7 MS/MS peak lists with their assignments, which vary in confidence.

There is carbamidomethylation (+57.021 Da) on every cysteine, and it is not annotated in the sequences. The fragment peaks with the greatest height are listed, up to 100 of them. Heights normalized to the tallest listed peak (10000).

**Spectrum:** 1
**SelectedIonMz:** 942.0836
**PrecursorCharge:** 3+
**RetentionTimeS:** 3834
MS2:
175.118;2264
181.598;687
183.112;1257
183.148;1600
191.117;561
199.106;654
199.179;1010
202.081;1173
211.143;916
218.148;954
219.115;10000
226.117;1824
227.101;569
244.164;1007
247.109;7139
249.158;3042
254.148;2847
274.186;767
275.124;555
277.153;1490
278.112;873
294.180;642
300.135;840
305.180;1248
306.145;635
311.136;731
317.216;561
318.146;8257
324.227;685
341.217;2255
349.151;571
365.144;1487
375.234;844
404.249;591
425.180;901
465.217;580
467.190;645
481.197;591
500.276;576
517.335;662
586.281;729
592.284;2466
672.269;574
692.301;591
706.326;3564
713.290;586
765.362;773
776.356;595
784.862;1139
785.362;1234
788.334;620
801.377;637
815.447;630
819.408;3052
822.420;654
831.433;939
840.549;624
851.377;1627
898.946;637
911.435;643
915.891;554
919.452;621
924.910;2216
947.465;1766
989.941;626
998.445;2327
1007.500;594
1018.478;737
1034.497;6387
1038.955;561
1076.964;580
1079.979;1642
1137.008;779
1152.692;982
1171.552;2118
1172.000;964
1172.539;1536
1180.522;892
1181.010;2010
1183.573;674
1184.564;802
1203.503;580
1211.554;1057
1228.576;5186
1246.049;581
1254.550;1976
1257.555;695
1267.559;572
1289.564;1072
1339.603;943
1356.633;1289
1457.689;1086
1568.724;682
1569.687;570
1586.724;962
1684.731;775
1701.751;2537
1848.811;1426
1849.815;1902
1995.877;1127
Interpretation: M[Oxidation]VAFSNYFFDT[Formyl]TQGHSQINGCTVR [moderate]; else M[Oxidation]VAFSNYFFDTT[Formyl]QGHSQINGCTVR [very low]
Peak labels for the leading candidate: 175.118 y1 +R | 274.186 y2 +V | 375.234 y3 +T | 592.284 y5 +GC | 706.326 y6 +N | 819.408 y7 +I | 947.465 y8 +Q | 1034.497 y9 +S | 1171.552 y10 +H | 586.281 y10 2+ | 1228.576 y11 +G | 1356.633 y12 +Q | 1457.689 y13 +T | 1586.724 y14 +T[Formyl] | 1701.751 y15 +D | 851.377 y15 2+ | 1848.811 y16 +F | 924.910 y16 2+ | 1995.877 y17 +F | 998.445 y17 2+ | 1079.979 y18 2+ +Y | 1137.008 y19 2+ +N | 1180.522 y20 2+ +S | 1289.564 y22 2+ +AF | 247.109 b2 +M[Oxidation]V | 318.146 b3 +A | 465.217 b4 +F | 1211.554 y11-NH3 | 1339.603 y12-NH3 | 1568.724 y14-H2O | 1569.687 y14-NH3 | 784.862 y14-H2O 2+ | 1684.731 y15-NH3 | 989.941 y17-NH3 2+ | 1172.000 y20-NH3 2+ | 183.112 b2-CH4SO | 254.148 b3-CH4SO | 300.135 b3-H2O | 219.115 a2 | 202.081 internal SN | 278.112 internal NY | 306.145 internal AFS | 311.136 internal YF | 349.151 internal FSN | 365.144 internal SNY | 425.180 internal NYF | 785.362 y14-H2O 2+ M+1 | 1849.815 y16 M+1

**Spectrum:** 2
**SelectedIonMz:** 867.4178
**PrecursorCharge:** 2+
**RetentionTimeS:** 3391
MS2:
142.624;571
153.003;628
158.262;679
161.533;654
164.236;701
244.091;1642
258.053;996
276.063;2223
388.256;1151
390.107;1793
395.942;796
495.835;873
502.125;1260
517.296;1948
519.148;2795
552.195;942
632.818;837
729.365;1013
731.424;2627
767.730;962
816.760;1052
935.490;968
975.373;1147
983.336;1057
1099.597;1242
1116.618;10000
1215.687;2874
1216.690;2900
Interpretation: CN[Deamidated]NEVGNTLTLEQLK [high]
Calculated mass: 1732.8302 Da
Precursor mass error: -5.3 ppm
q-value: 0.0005
Order not fixed by the main ion series: C1-N2, G6-L9, T10-L11, Q13-K15
Peak labels: 388.256 y3 +QLK | 517.296 y4 +E | 731.424 y6 +TL | 1116.618 y10 | 1215.687 y11 +V | 276.063 b2 +CN[Deamidated] | 390.107 b3 +N | 519.148 b4 +E | 1099.597 y10-NH3 | 258.053 b2-H2O | 502.125 b4-NH3 | 244.091 internal NE | 1216.690 y11 M+1

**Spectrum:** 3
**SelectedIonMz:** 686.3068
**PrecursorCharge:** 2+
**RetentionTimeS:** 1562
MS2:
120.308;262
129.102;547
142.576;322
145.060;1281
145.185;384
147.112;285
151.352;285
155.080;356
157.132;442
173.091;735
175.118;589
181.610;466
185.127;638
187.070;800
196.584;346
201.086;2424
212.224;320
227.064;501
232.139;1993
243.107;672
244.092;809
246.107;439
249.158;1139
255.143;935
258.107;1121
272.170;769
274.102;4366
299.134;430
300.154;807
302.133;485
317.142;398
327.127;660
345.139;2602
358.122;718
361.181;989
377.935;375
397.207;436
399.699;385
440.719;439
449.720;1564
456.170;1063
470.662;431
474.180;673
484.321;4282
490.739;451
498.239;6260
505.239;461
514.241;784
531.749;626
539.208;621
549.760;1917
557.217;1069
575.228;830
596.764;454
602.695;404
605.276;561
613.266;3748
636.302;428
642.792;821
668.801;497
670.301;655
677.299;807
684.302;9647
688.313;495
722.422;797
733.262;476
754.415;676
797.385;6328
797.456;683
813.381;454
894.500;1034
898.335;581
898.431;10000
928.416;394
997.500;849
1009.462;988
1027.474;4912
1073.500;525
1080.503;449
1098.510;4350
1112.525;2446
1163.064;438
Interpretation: SGQ[Deamidated]AETLADHEGR [very high]
Calculated mass: 1370.6062 Da
Precursor mass error: -5.2 ppm
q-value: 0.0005
Order not fixed by the main ion series: none
Peak labels: 175.118 y1 +R | 232.139 y2 +G | 361.181 y3 +E | 498.239 y4 +H | 613.266 y5 +D | 684.302 y6 +A | 797.385 y7 +L | 898.431 y8 +T | 449.720 y8 2+ | 1027.474 y9 +E | 514.241 y9 2+ | 1098.510 y10 +A | 549.760 y10 2+ | 642.792 y12 2+ +GQ[Deamidated] | 145.060 b2 +SG | 274.102 b3 +Q[Deamidated] | 345.139 b4 +A | 474.180 b5 +E | 575.228 b6 +T | 688.313 b7 +L | 440.719 y8-H2O 2+ | 1009.462 y9-H2O | 505.239 y9-H2O 2+ | 1080.503 y10-H2O | 605.276 y11-H2O 2+ | 327.127 b4-H2O | 456.170 b5-H2O | 557.217 b6-H2O | 670.301 b7-H2O | 246.107 a3 | 317.142 a4 | 677.299 precursor-H2O 2+ | 157.132 internal LA-CO | 173.091 internal Q[Deamidated]A-CO | 185.127 internal LA | 187.070 internal GQ[Deamidated] | 201.086 internal Q[Deamidated]A | 258.107 internal GQ[Deamidated]A | 300.154 internal LAD | 302.133 internal AET

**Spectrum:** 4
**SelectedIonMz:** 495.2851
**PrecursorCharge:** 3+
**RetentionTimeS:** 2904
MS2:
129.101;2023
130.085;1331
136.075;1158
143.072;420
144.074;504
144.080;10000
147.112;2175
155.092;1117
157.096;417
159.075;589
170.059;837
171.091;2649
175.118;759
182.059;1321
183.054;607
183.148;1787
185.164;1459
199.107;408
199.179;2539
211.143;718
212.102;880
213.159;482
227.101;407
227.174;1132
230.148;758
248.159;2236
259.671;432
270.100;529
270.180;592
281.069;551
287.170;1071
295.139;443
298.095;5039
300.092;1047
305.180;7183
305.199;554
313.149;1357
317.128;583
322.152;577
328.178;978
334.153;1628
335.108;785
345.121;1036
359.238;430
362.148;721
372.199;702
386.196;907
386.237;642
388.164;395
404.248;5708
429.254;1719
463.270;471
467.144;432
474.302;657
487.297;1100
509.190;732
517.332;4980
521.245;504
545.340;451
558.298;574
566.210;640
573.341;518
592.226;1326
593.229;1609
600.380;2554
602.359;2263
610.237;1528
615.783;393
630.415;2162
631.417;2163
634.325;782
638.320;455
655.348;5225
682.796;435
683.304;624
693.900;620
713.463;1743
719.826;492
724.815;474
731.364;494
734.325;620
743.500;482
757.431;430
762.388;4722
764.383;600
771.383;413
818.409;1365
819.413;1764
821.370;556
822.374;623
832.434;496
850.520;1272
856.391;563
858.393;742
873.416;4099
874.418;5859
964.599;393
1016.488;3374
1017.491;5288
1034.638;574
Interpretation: PSHQAIHLLQIAR [high]
Calculated mass: 1482.8419 Da
Precursor mass error: -5.7 ppm
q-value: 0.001
Peptide ends: one end was not made by the enzyme
Order not fixed by the main ion series: S2-H3, I11-A12
Peak labels: 175.118 y1 +R | 359.238 y3 +IA | 487.297 y4 +Q | 600.380 y5 +L | 713.463 y6 +L | 850.520 y7 +H | 1034.638 y9 +AI | 693.900 y12 2+ +SHQ | 322.152 b3 +PSH | 521.245 b5 +QA | 634.325 b6 +I | 771.383 b7 +H | 386.196 b7 2+ | 573.341 y10-NH3 2+ | 157.096 a2

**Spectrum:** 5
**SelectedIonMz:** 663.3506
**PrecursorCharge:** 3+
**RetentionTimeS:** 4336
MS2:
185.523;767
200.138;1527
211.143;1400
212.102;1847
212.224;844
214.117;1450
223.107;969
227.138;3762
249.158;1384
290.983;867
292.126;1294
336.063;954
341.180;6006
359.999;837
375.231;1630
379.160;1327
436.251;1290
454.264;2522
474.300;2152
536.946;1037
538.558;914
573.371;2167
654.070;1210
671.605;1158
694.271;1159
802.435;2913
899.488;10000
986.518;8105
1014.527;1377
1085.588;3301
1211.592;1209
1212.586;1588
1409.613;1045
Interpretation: [Formyl]-VVNIASYQVSPNDVVSIR [high]
Calculated mass: 1987.0375 Da
Precursor mass error: -3.8 ppm
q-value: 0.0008
Order not fixed by the main ion series: V1-V2, A5-Q8, N12-D13, S16-R18
Peak labels: 375.231 y3 +SIR | 474.300 y4 +V | 573.371 y5 +V | 802.435 y7 +ND | 899.488 y8 +P | 986.518 y9 +S | 1085.588 y10 +V | 227.138 b2 +[Formyl]-VV | 341.180 b3 +N | 454.264 b4 +I | 436.251 b4-H2O | 212.102 internal PN | 214.117 internal VN | 292.126 internal YQ | 379.160 internal SYQ

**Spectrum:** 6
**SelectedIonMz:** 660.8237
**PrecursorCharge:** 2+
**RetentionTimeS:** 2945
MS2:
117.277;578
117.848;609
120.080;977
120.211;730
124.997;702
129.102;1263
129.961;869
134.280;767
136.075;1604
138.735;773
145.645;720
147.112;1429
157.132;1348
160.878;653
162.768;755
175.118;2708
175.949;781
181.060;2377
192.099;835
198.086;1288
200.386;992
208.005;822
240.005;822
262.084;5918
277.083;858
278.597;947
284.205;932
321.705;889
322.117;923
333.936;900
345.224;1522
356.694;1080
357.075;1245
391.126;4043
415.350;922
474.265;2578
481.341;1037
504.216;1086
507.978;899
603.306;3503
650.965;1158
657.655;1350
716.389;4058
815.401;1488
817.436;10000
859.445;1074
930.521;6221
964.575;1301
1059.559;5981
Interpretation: NM[Oxidation]ELTLEEAVR [very high]
Calculated mass: 1319.6391 Da
Precursor mass error: -4.7 ppm
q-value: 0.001
Peptide ends: one end was not made by the enzyme
Order not fixed by the main ion series: N1-M2, A9-V10
Peak labels: 175.118 y1 +R | 345.224 y3 +AV | 474.265 y4 +E | 603.306 y5 +E | 716.389 y6 +L | 817.436 y7 +T | 930.521 y8 +L | 1059.559 y9 +E | 262.084 b2 +NM[Oxidation] | 391.126 b3 +E | 198.086 b2-CH4SO | 277.083 internal M[Oxidation]E

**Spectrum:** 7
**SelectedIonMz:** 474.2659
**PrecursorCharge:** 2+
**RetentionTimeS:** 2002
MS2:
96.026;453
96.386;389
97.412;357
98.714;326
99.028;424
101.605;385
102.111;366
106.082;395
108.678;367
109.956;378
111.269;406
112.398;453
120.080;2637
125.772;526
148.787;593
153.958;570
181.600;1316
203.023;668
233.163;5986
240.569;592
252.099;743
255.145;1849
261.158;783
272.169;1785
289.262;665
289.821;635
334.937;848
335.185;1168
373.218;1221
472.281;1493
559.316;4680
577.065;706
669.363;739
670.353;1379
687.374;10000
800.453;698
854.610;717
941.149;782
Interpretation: FIQSVTPR [very high]
Calculated mass: 946.5236 Da
Precursor mass error: -6.7 ppm
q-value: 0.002
Peptide ends: one end was not made by the enzyme
Order not fixed by the main ion series: P7-R8
Peak labels: 272.169 y2 +PR | 373.218 y3 +T | 472.281 y4 +V | 559.316 y5 +S | 687.374 y6 +Q | 800.453 y7 +I | 261.158 b2 +FI | 255.145 y2-NH3 | 669.363 y6-H2O | 670.353 y6-NH3 | 335.185 y6-H2O 2+ | 233.163 a2 | 120.080 imm F

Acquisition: Enzymatic digestion was performed using trypsin. The fragmentation method was HCD, and the measurements were made on Orbitrap Fusion Lumos.